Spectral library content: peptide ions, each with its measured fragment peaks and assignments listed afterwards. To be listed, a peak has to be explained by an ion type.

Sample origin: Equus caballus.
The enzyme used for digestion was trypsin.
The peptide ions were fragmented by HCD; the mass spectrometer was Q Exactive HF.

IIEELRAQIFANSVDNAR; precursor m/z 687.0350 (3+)
120.0808 99 imm F
157.1075 13 y(1)-H2O
158.0917 13 y(1)-NH3
175.1190 53 y(1)
199.1805 68 a(2)
227.1751 24 b(2)
360.1977 26 y(3)
475.2256 16 y(4)
661.3264 17 y(6)
775.3669 29 y(7)
779.4031 12 y(14)-NH3²⁺
787.9182 18 y(14)²⁺
788.4211 22 y(14)²⁺ iso1
846.4037 23 y(8)
852.4494 21 y(15)²⁺
908.4553 25 y(16)-NH3²⁺
916.9644 100 y(16)²⁺
953.5413 22 b(8)
973.5074 29 y(17)²⁺
993.4778 16 y(9)
1066.6176 12 b(9)
Conf.: secure